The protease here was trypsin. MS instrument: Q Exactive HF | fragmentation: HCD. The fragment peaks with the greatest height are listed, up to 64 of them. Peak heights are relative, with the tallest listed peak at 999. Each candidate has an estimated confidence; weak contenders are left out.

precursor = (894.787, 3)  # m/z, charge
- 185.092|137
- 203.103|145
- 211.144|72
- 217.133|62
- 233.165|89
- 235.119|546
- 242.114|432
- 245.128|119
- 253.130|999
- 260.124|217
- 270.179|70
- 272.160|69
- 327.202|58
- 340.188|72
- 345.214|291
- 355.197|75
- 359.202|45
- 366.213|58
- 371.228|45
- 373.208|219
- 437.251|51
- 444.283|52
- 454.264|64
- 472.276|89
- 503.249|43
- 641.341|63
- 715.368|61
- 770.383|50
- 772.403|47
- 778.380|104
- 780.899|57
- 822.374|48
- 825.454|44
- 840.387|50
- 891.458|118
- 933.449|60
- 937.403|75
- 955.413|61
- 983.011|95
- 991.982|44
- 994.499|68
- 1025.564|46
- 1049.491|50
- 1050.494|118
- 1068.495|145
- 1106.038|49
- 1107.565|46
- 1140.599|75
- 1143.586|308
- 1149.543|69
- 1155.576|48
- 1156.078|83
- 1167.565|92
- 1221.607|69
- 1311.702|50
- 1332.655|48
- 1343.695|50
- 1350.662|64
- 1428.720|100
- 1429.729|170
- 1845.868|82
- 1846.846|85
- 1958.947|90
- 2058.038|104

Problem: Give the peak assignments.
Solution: {"253.13": "y(2)", "366.21": "y(3)", "437.25": "y(4)", "641.34": "y(6)", "770.38": "y(7)", "933.45": "y(8)", "1143.59": "y(10)", "1343.70": "y(12)", "991.98": "y(19)^2+", "1049.49": "y(20)^2+", "1106.04": "y(21)^2+", "1155.58": "y(22)^2+", "203.10": "b(2)", "260.12": "b(3)", "373.21": "b(4)", "472.28": "b(5)", "235.12": "y(2)-H2O", "185.09": "b(2)-H2O", "242.11": "b(3)-H2O", "355.20": "b(4)-H2O", "454.26": "b(5)-H2O", "345.21": "a(4)", "444.28": "a(5)", "211.14": "int. PI", "270.18": "int. GIV", "272.16": "int. TGI", "371.23": "int. TGIV", "503.25": "int. PIYE", "1156.08": "y(22)^2+ isotope"}

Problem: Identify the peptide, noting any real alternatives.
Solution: TTGIVLDSGDGVSHTVPIYEGFALPH
Assignment confidence: 99%
Other candidates: n/a

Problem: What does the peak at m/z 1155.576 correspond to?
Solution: Ion y(22)^2+ is the peak at m/z 1155.576: the last 22 residues (VLDSGDGVSHTVPIYEGFALPH), charge 2+.